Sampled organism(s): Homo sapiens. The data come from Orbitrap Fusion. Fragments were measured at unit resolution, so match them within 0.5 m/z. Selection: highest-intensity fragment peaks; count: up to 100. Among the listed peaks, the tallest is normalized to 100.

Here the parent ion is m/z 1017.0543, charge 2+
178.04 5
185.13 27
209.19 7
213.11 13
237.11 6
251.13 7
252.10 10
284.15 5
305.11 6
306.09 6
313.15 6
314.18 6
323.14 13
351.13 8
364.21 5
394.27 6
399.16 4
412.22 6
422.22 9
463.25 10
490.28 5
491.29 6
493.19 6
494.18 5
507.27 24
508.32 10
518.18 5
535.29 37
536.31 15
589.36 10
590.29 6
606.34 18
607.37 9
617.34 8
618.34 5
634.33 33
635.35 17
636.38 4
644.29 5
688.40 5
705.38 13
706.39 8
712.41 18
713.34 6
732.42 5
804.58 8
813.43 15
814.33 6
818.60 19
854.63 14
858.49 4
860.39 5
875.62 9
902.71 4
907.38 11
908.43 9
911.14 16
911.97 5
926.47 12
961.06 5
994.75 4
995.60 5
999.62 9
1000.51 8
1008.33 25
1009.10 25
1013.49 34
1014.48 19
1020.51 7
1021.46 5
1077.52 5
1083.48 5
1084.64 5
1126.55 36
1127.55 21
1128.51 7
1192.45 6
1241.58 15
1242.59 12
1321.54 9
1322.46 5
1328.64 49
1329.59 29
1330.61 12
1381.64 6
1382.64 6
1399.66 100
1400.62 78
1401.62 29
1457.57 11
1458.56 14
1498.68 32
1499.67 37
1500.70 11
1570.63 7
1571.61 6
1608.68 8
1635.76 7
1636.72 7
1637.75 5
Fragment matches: 313.15 y2 +QR[Label:13C(6)15N(4)] | 412.22 y3 +V | 712.41 y7 | 813.43 y8 +T | 926.47 y9 +L | 1013.49 y10 +S | 1126.55 y11 +I | 1241.58 y12 +D | 1328.64 y13 +S | 1399.66 y14 +A | 1498.68 y15 +V | 1635.76 y16 +H | 818.60 y16^2 | 875.62 y17^2 +N | 911.14 y18^2 +A | 213.11 b2 +LV | 284.15 b3 +A | 535.29 b5 +NH | 634.33 b6 +V | 705.38 b7 +A | 907.38 b9 +SD | 1020.51 b10 +I | 1321.54 b13 +SLT | 394.27 y3-H2O | 493.19 y4-H2O | 995.60 y10-H2O | 1381.64 y14-H2O | 1382.64 y14-NH3 | 518.18 b5-NH3 | 617.34 b6-NH3 | 688.40 b7-NH3 | 606.34 a6 | 185.13 a2 or y1 | 507.27 a5 or y10^2 | 536.31 b5 13C | 635.35 b6 13C | 713.34 y7 13C | 814.33 y8 13C | 1014.48 y10 13C | 1021.46 b10 13C | 1127.55 y11 13C | 1242.59 y12 13C | 1322.46 b13 13C | 1329.59 y13 13C | 1400.62 y14 13C | 1499.67 y15 13C | 1636.72 y16 13C
Proposed sequence: LVANHVASDISLTGGSVVQR[Label:13C(6)15N(4)] (prob. 0.99)
PTMs: a heavy SILAC label on R20
Molecular formula: C80[13C]6H147N23[15N]4O29
Monoisotopic mass: 2032.0941 Da
Precursor error: -0.0 ppm
Intensity explained: 67%
Cleavages seen: 14 of 19
From protein: Protein sel-1 homolog 1 (SEL1L, Q9UBV2)
Position in protein: 320-339
Taxon: Homo sapiens